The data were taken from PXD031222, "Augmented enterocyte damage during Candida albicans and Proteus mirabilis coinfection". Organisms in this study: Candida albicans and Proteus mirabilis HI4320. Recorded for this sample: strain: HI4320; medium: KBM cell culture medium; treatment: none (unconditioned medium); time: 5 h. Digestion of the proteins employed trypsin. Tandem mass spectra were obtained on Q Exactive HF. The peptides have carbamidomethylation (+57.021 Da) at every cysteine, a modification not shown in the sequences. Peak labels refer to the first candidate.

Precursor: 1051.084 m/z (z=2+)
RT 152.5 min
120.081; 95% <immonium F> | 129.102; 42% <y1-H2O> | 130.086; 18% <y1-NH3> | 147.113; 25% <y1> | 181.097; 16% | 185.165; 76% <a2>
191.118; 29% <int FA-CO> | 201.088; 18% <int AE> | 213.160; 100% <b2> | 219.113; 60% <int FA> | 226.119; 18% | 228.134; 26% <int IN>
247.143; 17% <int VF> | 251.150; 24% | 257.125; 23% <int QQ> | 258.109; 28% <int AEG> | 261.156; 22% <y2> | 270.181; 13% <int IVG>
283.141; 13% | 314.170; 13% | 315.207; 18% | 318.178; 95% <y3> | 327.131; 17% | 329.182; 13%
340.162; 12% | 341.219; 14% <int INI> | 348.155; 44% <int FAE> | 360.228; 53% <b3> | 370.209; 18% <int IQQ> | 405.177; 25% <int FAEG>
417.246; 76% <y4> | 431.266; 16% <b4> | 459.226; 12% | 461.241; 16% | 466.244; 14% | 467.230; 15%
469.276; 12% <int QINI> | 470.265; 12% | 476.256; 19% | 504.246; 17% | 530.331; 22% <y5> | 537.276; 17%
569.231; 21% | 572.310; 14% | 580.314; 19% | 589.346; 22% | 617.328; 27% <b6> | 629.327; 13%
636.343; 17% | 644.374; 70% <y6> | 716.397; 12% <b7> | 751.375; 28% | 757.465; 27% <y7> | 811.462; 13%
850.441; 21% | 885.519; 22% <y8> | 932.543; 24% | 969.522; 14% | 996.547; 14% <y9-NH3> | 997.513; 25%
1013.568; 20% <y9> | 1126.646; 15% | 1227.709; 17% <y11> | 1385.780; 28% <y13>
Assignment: LVFAEGVSATIQQINIVGNK - very high, 99%
PTMs: none
Molecular formula: C94H157N25O29
Calculated monoisotopic mass: 2100.1579 Da
Share of listed intensity explained: 70%
Bond coverage: 15 of 19
Protein match: Outer membrane protein assembly factor BamA (yaeT, B4F262)
Location: 167-186
Order taken from the database: L1-V2, E5-G6, S8-A9, T10-I11
Likely also present: HLSGAAVDVFPTEPGANNDPNDPFVSELIK/3 at m/z 1050.85, with 251.150 is b2, 466.244 is b5, 537.276 is b6, 636.343 is b7, 751.375 is b8, 850.441 is b9, 932.543 is y8, 997.513 is b10